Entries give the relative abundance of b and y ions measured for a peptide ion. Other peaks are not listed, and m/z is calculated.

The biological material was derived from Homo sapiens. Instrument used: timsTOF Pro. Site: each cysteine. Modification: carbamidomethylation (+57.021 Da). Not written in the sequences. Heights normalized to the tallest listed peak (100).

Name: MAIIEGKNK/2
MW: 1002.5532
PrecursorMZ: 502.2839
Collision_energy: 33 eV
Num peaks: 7
316.169 100 b3
429.253 56 b4
446.272 90 y4
558.296 55 b5
575.315 51 y5
688.399 63 y6
801.483 45 y7

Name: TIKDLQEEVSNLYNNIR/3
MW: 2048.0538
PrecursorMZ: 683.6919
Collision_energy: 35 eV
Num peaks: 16
479.248 82 b8++
516.289 97 y4
528.782 63 b9++
571.345 58 b5
679.352 96 y5
699.404 62 b6
792.436 84 y6
828.446 50 b7
881.436 100 b15++
906.479 75 y7
957.489 59 b8
993.511 21 y8
1056.557 54 b9
1092.580 84 y9
1143.589 12 b10
1350.665 54 y11

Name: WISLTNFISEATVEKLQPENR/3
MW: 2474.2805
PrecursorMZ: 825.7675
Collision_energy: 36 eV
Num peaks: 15
300.171 69 b2
387.203 49 b3
500.287 25 b4
515.257 100 y4
601.334 41 b5
643.316 60 y5
750.886 49 y13++
756.400 20 y6
807.428 64 y14++
880.963 57 y15++
1013.537 50 y8
1045.050 85 y18++
1088.566 88 y19++
1145.108 52 y20++
1213.654 25 y10

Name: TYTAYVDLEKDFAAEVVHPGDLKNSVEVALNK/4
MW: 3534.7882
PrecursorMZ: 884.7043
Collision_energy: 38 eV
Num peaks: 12
544.345 38 y5
600.266 42 b5
607.859 67 y11++
699.335 50 b6
742.409 39 y14++
810.939 62 y15++
859.401 100 b15++
973.531 37 y9
1010.047 51 y19++
1045.566 33 y20++
1176.613 43 y22++
1214.710 44 y11

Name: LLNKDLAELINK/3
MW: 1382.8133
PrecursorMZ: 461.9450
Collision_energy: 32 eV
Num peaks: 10
261.156 100 y2
374.240 82 y3
487.324 56 y4
584.340 53 b5
616.366 30 y5
687.404 76 y6
697.424 42 b6
800.488 44 y7
897.504 64 b8
915.515 26 y8

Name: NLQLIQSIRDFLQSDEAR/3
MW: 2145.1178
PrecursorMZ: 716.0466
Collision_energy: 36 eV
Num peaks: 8
356.193 38 b3
469.277 40 b4
582.361 43 b5
718.860 53 y12++
782.889 40 y13++
839.431 100 y14++
895.973 76 y15++
960.003 40 y16++

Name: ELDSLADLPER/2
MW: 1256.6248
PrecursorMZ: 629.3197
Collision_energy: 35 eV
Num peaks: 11
243.134 31 b2
358.161 37 b3
401.214 36 y3
514.298 40 y4
629.314 31 b6
629.325 100 y5
700.362 38 y6
744.341 8 b7
813.446 24 y7
900.479 31 y8
1015.505 18 y9

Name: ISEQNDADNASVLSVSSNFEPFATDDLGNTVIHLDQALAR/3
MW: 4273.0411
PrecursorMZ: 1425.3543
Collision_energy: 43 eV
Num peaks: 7
786.447 53 y7
818.444 100 y15++
873.358 67 b8
1035.534 28 y19++
1084.061 64 y20++
1366.170 79 y25++
1543.724 73 b15